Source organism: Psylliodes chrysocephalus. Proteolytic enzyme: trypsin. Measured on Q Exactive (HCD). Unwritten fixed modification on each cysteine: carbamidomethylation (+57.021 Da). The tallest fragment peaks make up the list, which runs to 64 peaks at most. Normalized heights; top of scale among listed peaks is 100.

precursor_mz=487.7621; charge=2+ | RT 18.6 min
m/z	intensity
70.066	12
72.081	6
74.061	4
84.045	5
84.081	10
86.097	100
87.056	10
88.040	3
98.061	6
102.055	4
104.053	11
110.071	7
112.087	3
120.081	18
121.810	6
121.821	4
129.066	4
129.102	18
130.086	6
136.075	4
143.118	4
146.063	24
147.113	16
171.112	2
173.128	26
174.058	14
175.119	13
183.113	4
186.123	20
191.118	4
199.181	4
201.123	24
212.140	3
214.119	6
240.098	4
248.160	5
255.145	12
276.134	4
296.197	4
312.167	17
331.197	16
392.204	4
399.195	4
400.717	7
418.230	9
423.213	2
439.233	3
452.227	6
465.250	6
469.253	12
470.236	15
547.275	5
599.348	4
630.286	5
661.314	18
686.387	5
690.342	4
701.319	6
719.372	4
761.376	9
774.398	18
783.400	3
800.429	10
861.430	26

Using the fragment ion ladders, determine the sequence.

The precursor, m/z 487.7621 with charge state 2+, has neutral mass 973.510 Da.

y ions: C-terminus first, starting mass water plus a proton (19.018):
y1 147.113: +128.095 = K
y3 331.197: +184.084 = tentatively P + S, order unknown
y4 418.230: +87.033 = S
y5 547.275: +129.045 = E
y6 661.314: +114.039 = N
y7 774.398: +113.084 = L/I
y8 861.430: +87.032 = S
Delta (MH+ - last y): 113.09 = L/I

What the steps support is LSLNES{184.084}K; they leave the rest open. L stands for leucine or isoleucine, which have the same mass.

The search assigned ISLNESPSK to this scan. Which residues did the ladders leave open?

Gap 184.084 -> PS (184.085)
The peptide's calculated mass is 973.508 Da.

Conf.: firm, 99%
Ions assigned: 86.097 [immonium L/I]; 861.430 [y8]; 173.128 [a2]; 201.123 [b2]; 774.398 [y7]; 661.314 [y6]; 129.102 [y1-H2O]; 147.113 [y1]; 331.197 [y3]; 70.066 [immonium P]; 84.081 [immonium K-NH3]; 87.056 [immonium N]; 418.230 [y4]; 130.086 [y1-NH3]; 84.045 [immonium E-H2O]; 547.275 [y5]; 296.197 [b3-H2O]; 183.113 [b2-H2O]; 102.055 [immonium E]